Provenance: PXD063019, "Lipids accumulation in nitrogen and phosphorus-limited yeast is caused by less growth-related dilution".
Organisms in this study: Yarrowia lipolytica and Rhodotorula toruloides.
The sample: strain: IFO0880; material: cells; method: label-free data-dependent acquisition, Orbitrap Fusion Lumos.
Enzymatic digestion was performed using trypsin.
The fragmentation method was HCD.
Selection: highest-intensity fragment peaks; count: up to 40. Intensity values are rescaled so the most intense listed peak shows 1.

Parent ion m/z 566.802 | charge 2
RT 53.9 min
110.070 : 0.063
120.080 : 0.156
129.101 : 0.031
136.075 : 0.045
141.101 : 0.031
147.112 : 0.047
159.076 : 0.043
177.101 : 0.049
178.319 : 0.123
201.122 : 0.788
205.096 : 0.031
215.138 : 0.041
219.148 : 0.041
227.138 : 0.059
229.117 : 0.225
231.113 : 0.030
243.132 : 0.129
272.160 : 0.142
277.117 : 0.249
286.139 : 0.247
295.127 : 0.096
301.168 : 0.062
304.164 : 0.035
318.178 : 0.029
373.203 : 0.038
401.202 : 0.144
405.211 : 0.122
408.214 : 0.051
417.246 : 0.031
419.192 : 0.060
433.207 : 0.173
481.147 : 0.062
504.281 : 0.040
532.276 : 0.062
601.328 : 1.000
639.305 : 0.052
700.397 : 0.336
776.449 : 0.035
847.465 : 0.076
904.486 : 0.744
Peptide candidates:
* DIGFVPSAAAGK 99%
Modified residues: none
Formula: C51H81N13O16
Calculated monoisotopic mass: 1131.5924 Da
Bonds covered: 7 of 11
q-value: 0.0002
Termini: one end was not made by the enzyme
Fragment assignments: y1 +K = 147.112, y5 = 417.246, y6 +S = 504.281, y7 +P = 601.328, y7²⁺ = 301.168, y8 +V = 700.397, y9 +F = 847.465, y10 +G = 904.486, b2 +DI = 229.117, b3 +G = 286.139, b4 +F = 433.207, b5 +V = 532.276, y1-H2O = 129.101, a2 = 201.122, a4 = 405.211, int SA = 159.076, int GF-CO = 177.101, int GF = 205.096, int GFV = 304.164, int IGF = 318.178, immonium F = 120.080